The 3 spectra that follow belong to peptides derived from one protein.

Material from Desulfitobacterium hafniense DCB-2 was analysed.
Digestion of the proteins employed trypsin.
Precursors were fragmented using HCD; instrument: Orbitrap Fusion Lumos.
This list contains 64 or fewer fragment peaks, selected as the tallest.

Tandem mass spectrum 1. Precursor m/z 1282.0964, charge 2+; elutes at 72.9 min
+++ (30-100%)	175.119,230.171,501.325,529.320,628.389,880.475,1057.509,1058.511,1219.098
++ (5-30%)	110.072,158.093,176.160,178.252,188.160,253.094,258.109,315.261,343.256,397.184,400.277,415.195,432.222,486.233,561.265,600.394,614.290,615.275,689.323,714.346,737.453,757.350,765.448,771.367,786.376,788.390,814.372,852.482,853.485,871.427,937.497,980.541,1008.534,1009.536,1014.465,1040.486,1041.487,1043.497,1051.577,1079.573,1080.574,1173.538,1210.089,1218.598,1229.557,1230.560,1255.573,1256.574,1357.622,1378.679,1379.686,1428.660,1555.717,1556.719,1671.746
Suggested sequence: [TMT6plex]-IGEVHDGAATM[Oxidation]DWM[Oxidation]VQEQER (prob. 0.99)
Annotated peaks: imm H (110.072) | y1-NH3 (158.093) | y1 (175.119) | intact tag (230.171) | internal-HD (253.094) | internal-QE (258.109) | a1 (315.261) | b1 (343.256) | b2 (400.277) | y3-NH3 (415.195) | y3 (432.222) | a3 (501.325) | b3 (529.320) | y4 (561.265) | a4 (600.394) | b4 (628.389) | y5 (689.323) | a5 (737.453) | b5 (765.448) | y6-NH3 (771.367) | y6 (788.390) | a6 (852.482) | a6 iso1 (853.485) | y7-CH4SO (871.427) | b6 (880.475) | b7 (937.497) | a8 (980.541) | b8 (1008.534) | b8 iso1 (1009.536) | a9 (1051.577) | y8-CH4SO (1057.509) | y8-CH4SO iso1 (1058.511) | b9 (1079.573) | b9 iso1 (1080.574) | b12-CH4SO (1378.679) | b12-CH4SO iso1 (1379.686)

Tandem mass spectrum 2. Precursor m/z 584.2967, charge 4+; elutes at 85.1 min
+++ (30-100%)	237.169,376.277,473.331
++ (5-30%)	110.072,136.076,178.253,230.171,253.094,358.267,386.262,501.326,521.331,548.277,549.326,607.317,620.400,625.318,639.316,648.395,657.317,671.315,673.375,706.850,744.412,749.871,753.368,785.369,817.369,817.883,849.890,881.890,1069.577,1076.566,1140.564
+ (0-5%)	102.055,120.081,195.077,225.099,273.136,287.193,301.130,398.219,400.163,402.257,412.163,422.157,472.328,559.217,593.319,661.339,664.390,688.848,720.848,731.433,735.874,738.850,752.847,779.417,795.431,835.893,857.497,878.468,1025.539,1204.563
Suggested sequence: [TMT6plex]-GVYVM[Oxidation]M[Oxidation]FDHYEEVPK[TMT6plex] (prob. 0.99)
Annotated peaks: imm E (102.055) | imm H (110.072) | imm F (120.081) | imm Y (136.076) | internal-DH-CO (225.099) | intact tag (230.171) | y2++ (237.169) | internal-DH (253.094) | internal-HY-CO (273.136) | b1 (287.193) | internal-HY (301.130) | a2 (358.267) | y1 (376.277) | b2 (386.262) | internal-FDH (400.163) | internal-YEE (422.157) | y2 (473.331) | a3 (521.331) | b3 (549.326) | internal-HYEE (559.217) | a4 (620.400) | b4 (648.395) | b9++ (671.315) | b5-CH4SO (731.433) | b10++ (752.847) | b5 (795.431) | b11++ (817.369) | b6-CH4SO (878.468) | b12++ (881.890) | b7-CH4SO (1025.539) | b8-CH4SO (1140.564) | b8 (1204.563)

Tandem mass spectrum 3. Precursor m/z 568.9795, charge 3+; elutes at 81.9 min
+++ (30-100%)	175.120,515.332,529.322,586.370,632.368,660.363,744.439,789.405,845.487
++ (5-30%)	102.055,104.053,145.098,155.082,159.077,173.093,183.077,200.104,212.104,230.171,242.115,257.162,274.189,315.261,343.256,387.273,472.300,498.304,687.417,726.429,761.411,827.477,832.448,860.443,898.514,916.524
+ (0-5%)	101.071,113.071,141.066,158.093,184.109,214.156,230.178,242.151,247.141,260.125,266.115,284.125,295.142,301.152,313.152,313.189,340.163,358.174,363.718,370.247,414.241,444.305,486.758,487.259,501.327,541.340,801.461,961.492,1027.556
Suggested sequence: [TMT6plex]-IEGMEATGTAQIVR (prob. 0.99)
Annotated peaks: imm Q (101.071) | imm E (102.055) | imm M (104.053) | internal-TG-H2O (141.066) | internal-AT-CO (145.098) | internal-AT-H2O (155.082) | y1-NH3 (158.093) | internal-TG (159.077) | internal-AT (173.093) | y1 (175.120) | internal-AQ (200.104) | internal-QI-CO (214.156) | intact tag (230.171) | internal-TGT-H2O (242.115) | internal-QI (242.151) | y2-NH3 (257.162) | internal-TGT (260.125) | y2 (274.189) | internal-TAQ (301.152) | internal-AQI (313.189) | a1 (315.261) | b1 (343.256) | internal-GTAQ (358.174) | y7-H2O++ (363.718) | y3-NH3 (370.247) | y3 (387.273) | y8-H2O++ (414.241) | a2 (444.305) | b2 (472.300) | y4-NH3 (498.304) | a3 (501.327) | y4 (515.332) | b3 (529.322) | y5 (586.370) | a4 (632.368) | b4 (660.363) | y6 (687.417) | y7-H2O (726.429) | y7 (744.439) | a5 (761.411) | b5 (789.405) | y8-H2O (827.477) | a6 (832.448) | y8 (845.487) | b6 (860.443) | y9-H2O (898.514) | y9 (916.524) | b7 (961.492) | y10-H2O (1027.556)

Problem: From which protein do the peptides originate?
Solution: Elongation factor G (fusA, B8G1W3).

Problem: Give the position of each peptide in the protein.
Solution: IGEVHDGAATMDWMVQEQER (40-59), IEGMEATGTAQIVR (629-642), GVYVMMFDHYEEVPK (665-679).

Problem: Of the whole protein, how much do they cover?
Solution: Residue count: 49 covered of 692 total (7%).